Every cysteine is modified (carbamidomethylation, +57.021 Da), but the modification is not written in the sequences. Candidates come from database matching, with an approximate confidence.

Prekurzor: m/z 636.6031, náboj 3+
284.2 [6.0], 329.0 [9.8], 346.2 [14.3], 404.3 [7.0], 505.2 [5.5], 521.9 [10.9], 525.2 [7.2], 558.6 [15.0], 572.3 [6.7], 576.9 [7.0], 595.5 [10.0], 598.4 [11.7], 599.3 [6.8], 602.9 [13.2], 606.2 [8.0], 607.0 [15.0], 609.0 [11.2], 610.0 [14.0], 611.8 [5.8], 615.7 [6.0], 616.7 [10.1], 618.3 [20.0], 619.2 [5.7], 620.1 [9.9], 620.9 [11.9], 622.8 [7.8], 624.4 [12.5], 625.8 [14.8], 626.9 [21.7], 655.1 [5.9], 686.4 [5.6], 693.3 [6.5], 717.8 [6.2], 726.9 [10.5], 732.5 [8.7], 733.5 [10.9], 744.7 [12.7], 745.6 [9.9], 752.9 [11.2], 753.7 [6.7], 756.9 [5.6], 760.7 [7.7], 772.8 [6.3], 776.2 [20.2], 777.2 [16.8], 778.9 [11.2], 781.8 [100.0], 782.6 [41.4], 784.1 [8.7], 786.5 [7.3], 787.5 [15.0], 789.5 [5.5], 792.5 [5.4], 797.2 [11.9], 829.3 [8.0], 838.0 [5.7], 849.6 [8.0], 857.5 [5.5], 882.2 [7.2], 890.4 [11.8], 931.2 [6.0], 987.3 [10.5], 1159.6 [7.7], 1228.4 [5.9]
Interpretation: CGQPCSKGEKPCDCPK
Est. probability: 0.90
Monoisotopic mass: 1906.7794 Da
Intensity explained: 29%
Bonds covered: 5 of 15
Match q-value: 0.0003
Protein's organism: Akkermansia muciniphila
Measured neutral mass: 1906.787 Da
Residues whose order the peaks leave open: C1-Q3, C5-S6, K7-K10, P11-D13, C14-K16
Peak annotations:
404.3	y3
776.2	y6
610.0	y10^2
733.5	y12^2
781.8	y13^2
521.9	y13^3
346.2	b3
752.9	b13^2
772.8	y13-H2O^2
329.0	b3-NH3
606.2	b11-H2O^2

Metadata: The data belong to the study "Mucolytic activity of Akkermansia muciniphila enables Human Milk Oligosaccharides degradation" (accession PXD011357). The sample derives from Akkermansia muciniphila ATCC BAA-835. The digesting enzyme was trypsin. MS/MS on LTQ Orbitrap, fragmentation by CID. Low-resolution MS/MS; allow 0.5 m/z on fragment masses.